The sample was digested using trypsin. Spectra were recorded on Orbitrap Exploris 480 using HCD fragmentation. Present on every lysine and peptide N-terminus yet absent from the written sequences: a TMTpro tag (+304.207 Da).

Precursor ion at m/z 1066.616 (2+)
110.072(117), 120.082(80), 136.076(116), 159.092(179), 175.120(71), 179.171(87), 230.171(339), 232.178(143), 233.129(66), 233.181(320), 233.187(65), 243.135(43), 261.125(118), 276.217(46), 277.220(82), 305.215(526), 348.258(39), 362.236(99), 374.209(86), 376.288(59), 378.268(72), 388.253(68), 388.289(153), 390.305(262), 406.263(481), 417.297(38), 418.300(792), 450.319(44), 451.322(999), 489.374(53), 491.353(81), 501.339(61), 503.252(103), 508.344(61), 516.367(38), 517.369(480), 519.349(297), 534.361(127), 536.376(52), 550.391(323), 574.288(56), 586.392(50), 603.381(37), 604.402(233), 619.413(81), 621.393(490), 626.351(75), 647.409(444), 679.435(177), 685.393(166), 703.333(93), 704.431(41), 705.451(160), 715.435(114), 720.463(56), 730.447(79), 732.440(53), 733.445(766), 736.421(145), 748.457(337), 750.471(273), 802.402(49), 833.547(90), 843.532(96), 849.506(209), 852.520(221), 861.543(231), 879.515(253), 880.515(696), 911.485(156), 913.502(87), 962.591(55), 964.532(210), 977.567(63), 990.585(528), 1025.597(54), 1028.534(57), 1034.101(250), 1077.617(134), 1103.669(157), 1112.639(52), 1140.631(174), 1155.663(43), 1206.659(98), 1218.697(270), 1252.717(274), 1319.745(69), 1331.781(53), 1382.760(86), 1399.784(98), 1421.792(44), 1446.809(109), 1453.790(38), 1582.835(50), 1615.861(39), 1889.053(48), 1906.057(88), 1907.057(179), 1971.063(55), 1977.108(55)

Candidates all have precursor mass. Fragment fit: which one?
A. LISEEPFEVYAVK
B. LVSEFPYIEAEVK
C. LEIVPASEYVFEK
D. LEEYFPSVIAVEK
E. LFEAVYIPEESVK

B; LVSEFPYIEAEVK. The counts of b and y ions that match are 4 for A, 19 for B, 2 for C, 6 for D and 4 for E.

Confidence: almost certain
Annotated peaks: 120.082 (F immonium), 136.076 (Y immonium), 305.215 (whole tag), 374.209 (int PYI), 390.305 (a1), 418.300 (b1), 451.322 (y1), 489.374 (a2), 503.252 (int PYIE), 517.369 (b2), 550.391 (y2), 574.288 (int PYIEA), 586.392 (b3-H2O), 604.402 (b3), 679.435 (y3), 703.333 (int PYIEAE), 705.451 (a4), 715.435 (b4-H2O), 733.445 (b4), 750.471 (y4), 852.520 (a5), 879.515 (y5), 880.515 (b5), 977.567 (b6), 1112.639 (a7), 1140.631 (b7), 1155.663 (y7), 1252.717 (y8), 1382.760 (b9), 1399.784 (y9), 1453.790 (b10), 1582.835 (b11), 1615.861 (y11)